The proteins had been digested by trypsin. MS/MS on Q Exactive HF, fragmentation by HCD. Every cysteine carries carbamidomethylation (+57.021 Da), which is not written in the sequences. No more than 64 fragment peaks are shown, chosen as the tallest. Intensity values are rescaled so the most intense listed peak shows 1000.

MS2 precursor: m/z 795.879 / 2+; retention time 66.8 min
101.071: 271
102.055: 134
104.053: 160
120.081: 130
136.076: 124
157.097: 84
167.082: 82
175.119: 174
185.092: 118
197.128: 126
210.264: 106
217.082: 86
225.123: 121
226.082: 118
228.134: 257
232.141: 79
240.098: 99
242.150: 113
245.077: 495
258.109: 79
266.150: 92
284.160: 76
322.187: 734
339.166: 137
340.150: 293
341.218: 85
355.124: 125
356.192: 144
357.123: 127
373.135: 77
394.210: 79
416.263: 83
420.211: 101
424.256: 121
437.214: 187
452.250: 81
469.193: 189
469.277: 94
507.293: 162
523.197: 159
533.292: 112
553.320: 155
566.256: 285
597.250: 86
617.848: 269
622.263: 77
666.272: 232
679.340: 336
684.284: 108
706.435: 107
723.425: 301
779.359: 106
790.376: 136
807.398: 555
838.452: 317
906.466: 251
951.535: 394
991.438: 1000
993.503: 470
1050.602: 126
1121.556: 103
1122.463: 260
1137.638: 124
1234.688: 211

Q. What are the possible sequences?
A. GALNLMPDMDLTGDK (confidence 0.99)

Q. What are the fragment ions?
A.
101.071: a2
104.053: M immonium
242.150: b3
339.166: b4-NH3
341.218: internal LNL
356.192: b4
420.211: y4
452.250: b5-NH3
469.277: b5
533.292: y5
779.359: y7
991.438: y9

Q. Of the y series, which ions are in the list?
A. y4, y5, y7 and y9.

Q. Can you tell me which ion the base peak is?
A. That peak, m/z 991.438, is y9: the last 9 residues (PDMDLTGDK), charge 1+.

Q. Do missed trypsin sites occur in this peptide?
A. No, none.